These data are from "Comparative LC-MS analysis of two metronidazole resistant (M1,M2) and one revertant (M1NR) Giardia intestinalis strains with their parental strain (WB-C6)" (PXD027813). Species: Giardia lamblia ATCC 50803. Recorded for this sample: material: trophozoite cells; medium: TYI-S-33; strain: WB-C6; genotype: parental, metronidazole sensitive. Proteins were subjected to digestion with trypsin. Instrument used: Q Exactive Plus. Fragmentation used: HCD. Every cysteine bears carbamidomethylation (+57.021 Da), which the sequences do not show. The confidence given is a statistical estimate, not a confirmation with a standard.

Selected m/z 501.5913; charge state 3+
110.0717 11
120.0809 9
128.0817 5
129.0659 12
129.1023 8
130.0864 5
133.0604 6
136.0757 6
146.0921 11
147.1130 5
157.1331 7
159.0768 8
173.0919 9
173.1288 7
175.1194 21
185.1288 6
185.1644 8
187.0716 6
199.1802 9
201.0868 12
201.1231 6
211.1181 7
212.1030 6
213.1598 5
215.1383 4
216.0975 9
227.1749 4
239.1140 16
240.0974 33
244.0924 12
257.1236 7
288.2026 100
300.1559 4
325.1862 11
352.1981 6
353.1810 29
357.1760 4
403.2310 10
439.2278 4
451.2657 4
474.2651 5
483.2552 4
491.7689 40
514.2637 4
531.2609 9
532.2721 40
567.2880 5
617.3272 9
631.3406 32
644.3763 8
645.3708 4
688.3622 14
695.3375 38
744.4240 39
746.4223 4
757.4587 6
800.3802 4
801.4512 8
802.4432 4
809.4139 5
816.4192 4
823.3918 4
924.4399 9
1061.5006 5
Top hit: ISQLHDEIQTYR
Estimated confidence: 99%
Mods: none
Chemical formula: C65H103N19O22
Precursor mass error: -0.3 ppm
Backbone bonds with an ion: 9 of 11
Source protein: Uncharacterized protein (GL50803_008460, A8B1T9)
Position in protein: 664-675
Measured neutral mass: 1501.752 Da
Order not fixed by the main ion series: Q3-L4, T10-Y11
Interpreted peaks:
mz,ion
695.3375,y11^2+
175.1194,y1
110.0717,Imm-H
924.4399,y7
173.1288,a2
136.0757,Imm-Y
201.1231,b2
567.2880,y4
1061.5006,y8
809.4139,y6
439.2278,y3
823.3918,b7